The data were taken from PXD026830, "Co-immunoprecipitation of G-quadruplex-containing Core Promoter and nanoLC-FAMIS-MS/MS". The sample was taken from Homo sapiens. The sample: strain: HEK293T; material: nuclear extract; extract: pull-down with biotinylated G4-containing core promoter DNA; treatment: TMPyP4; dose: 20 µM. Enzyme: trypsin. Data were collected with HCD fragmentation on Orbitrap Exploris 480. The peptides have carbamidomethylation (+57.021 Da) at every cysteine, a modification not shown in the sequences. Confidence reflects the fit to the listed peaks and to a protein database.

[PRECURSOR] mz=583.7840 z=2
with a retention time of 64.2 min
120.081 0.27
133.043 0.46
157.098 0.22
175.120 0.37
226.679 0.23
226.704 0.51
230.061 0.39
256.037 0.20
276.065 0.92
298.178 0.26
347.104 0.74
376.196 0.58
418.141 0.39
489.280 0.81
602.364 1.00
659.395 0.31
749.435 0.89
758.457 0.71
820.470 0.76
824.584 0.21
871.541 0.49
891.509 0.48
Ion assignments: y1 +R (175.120); y4 +GSG (376.196); y5 +I (489.280); y6 +I (602.364); y7 +F (749.435); y8 +A (820.470); y9 +A (891.509); b2 +CD (276.065); b3 +A (347.104); b4 +A (418.141); a1 (133.043); imm F (120.081)
Match: CDAAFIIGSGR
Certainty: 99%
Close rivals: n/a
Molecular formula: C49H79N15O16S; Matched intensity: 68%; Backbone bonds with an ion: 7 of 10; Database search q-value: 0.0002; Observed mass: 1165.553 Da